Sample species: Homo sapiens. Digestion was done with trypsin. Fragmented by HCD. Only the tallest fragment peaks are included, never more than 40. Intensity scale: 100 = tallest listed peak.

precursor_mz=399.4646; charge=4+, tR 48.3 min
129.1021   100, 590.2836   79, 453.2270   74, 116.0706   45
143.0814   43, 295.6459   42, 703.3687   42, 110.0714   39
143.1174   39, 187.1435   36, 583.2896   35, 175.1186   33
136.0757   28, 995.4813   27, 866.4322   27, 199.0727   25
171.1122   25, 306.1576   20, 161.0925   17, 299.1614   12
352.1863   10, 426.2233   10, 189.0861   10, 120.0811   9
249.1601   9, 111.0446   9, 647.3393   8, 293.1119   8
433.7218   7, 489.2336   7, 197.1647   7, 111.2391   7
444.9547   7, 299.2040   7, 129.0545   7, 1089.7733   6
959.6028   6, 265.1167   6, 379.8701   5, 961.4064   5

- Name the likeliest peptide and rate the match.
  - STLKGLEYLHFMR [0.99]

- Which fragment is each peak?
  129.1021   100 ?, 590.2836   79 y4, 453.2270   74 y3, 116.0706   45 ?
143.0814   43 ?, 295.6459   42 y4^2, 703.3687   42 y5, 110.0714   39 H immonium
143.1174   39 internal GL-CO, 187.1435   36 ?, 583.2896   35 y9^2, 175.1186   33 y1
136.0757   28 Y immonium, 995.4813   27 y7, 866.4322   27 y6, 199.0727   25 ?
171.1122   25 internal GL, 306.1576   20 y2, 161.0925   17 a2, 299.1614   12 ?
352.1863   10 y5^2, 426.2233   10 ?, 189.0861   10 b2, 120.0811   9 F immonium
249.1601   9 ?, 111.0446   9 ?, 647.3393   8 y10^2, 293.1119   8 internal EY
433.7218   7 y6^2, 489.2336   7 y7-H2O^2, 197.1647   7 ?, 111.2391   7 ?
444.9547   7 ?, 299.2040   7 internal LKG, 129.0545   7 ?, 1089.7733   6 ?
959.6028   6 ?, 265.1167   6 internal EY-CO, 379.8701   5 ?, 961.4064   5 ?

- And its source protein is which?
  Serine/threonine-protein kinase 3 (STK3, Q13188), residues 129 to 141 (not unique: other genes encoding it, 1).

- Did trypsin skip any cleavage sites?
  Missed after K4; count 1.

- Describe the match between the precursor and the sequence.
  Calculated m/z: 399.4657; error: -2.8 ppm.